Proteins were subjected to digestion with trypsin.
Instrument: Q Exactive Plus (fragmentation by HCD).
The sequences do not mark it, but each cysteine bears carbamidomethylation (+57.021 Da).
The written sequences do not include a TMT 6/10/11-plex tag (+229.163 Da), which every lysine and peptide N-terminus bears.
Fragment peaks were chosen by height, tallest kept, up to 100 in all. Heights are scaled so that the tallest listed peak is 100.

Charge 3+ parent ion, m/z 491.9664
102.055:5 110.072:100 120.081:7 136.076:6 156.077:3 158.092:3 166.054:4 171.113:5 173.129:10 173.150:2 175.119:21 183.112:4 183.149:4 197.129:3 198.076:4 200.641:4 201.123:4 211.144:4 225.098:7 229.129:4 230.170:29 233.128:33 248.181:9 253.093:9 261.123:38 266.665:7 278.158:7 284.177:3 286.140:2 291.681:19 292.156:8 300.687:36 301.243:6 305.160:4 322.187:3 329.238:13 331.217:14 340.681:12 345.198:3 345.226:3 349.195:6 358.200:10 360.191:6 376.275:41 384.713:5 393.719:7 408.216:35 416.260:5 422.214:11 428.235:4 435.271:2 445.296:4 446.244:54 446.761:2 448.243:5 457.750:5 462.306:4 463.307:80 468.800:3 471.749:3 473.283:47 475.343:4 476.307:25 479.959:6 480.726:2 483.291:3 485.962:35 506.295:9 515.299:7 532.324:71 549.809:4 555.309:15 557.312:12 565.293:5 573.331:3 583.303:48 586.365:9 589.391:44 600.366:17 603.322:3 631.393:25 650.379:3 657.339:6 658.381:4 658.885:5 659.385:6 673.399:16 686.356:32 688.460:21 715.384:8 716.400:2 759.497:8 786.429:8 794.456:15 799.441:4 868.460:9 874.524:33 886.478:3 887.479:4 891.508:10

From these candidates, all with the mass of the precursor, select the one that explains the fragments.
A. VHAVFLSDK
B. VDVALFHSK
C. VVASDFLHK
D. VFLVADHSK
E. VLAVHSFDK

D, that is, VFLVADHSK.

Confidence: high
Peak annotations:
m/z 376.275: y1
m/z 463.307: y2
m/z 600.366: y3
m/z 300.687: y3^2+
m/z 358.200: y4^2+
m/z 786.429: y5
m/z 393.719: y5^2+
m/z 573.331: y8^2+
m/z 329.238: b1
m/z 476.307: b2
m/z 589.391: b3
m/z 688.460: b4
m/z 759.497: b5
m/z 874.524: b6
m/z 506.295: b7^2+
m/z 549.809: b8^2+
m/z 445.296: y2-H2O
m/z 291.681: y3-H2O^2+
m/z 349.195: y4-H2O^2+
m/z 384.713: y5-H2O^2+
m/z 301.243: a1
m/z 485.962: prec-H2O^3+
m/z 171.113: VA internal
m/z 225.098: HS internal
m/z 253.093: DH internal
m/z 286.140: VAD internal
m/z 110.072: H immonium
m/z 120.081: F immonium
m/z 230.170: cleaved tag
Probably mixed in: TPEEISIGAVAR (3+), giving y1 175.119, y3 345.226, y4 416.260, y5 473.283, b3 557.312, y6 586.365, y7 673.399, b4 686.356, b5 799.441